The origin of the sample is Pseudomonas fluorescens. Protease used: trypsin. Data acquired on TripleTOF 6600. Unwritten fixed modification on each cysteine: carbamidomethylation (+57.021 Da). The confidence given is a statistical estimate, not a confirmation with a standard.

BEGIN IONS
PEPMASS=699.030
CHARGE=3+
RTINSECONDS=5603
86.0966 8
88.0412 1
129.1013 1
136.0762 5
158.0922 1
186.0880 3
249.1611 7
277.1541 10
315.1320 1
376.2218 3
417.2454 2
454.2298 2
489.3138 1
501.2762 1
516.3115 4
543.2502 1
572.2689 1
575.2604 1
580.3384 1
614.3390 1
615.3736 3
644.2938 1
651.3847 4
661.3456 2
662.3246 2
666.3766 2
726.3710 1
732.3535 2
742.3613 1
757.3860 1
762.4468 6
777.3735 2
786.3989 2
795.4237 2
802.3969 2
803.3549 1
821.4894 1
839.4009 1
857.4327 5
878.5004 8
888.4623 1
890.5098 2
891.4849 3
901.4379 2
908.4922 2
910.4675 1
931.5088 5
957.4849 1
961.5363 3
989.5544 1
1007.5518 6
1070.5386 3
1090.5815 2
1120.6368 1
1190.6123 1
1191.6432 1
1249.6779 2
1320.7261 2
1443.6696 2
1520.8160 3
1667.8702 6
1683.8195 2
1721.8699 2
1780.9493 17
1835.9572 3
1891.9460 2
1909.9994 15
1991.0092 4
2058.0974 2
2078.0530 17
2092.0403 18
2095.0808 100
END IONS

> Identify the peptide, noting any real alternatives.
NAELM[Oxidation]SLAEIEGGIATFGKK
P(correct): 99%
Could also be: none close

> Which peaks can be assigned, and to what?
parent	2095.0808
y17	1780.9493
y18	1909.9994
immonium L/I	86.0966
y9	878.5004
y16	1667.8702
y10	1007.5518
y6	651.3847
b2	186.0880
y15	1520.8160
y13	1320.7261
y12	1249.6779
y11	1120.6368
y8	821.4894
y1-H2O	129.1013
b3	315.1320
a2	158.0922
y5	580.3384
y10-H2O	989.5544